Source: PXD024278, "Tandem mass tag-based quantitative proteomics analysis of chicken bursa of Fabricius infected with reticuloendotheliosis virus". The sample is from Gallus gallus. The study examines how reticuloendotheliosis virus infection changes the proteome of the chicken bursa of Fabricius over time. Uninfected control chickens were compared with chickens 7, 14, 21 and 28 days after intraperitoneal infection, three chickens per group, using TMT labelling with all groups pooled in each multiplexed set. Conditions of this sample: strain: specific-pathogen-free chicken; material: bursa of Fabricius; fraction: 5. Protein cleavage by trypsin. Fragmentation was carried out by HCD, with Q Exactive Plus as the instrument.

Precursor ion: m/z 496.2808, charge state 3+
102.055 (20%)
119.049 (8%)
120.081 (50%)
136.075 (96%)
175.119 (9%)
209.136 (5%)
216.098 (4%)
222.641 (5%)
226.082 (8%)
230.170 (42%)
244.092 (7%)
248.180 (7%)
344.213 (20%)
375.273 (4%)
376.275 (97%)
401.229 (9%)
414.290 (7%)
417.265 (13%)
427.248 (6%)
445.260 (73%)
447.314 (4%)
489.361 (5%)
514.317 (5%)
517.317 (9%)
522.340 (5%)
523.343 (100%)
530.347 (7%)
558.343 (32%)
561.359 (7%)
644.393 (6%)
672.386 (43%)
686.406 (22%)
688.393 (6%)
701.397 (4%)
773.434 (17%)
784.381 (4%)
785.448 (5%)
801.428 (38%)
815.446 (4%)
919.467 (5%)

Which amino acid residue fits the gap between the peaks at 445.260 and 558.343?
For a gap of 113.083, the match is leucine or isoleucine (L/I), with residue mass 113.084.

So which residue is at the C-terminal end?
K, that is, lysine.

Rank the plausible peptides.
[+229.1629]-NTLNEYFK[+229.1629] (confidence 99%)

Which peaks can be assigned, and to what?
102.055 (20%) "imm. E"
119.049 (8%) "unassigned"
120.081 (50%) "imm. F"
136.075 (96%) "imm. Y"
175.119 (9%) "unassigned"
209.136 (5%) "unassigned"
216.098 (4%) "internal NE-CO"
222.641 (5%) "unassigned"
226.082 (8%) "internal NE-H2O"
230.170 (42%) "whole tag"
244.092 (7%) "internal NE"
248.180 (7%) "unassigned"
344.213 (20%) "b1"
375.273 (4%) "unassigned"
376.275 (97%) "y1"
401.229 (9%) "unassigned"
414.290 (7%) "unassigned"
417.265 (13%) "a2"
427.248 (6%) "b2-H2O"
445.260 (73%) "b2"
447.314 (4%) "unassigned"
489.361 (5%) "unassigned"
514.317 (5%) "unassigned"
517.317 (9%) "unassigned"
522.340 (5%) "unassigned"
523.343 (100%) "y2"
530.347 (7%) "a3"
558.343 (32%) "b3"
561.359 (7%) "unassigned"
644.393 (6%) "a4"
672.386 (43%) "b4"
686.406 (22%) "y3"
688.393 (6%) "unassigned"
701.397 (4%) "unassigned"
773.434 (17%) "a5"
784.381 (4%) "unassigned"
785.448 (5%) "unassigned"
801.428 (38%) "b5"
815.446 (4%) "y4"
919.467 (5%) "unassigned"

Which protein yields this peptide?
Nuclear RNA export factor 1 (NXF1, A0A8V0X1Y3), residues 550 to 557.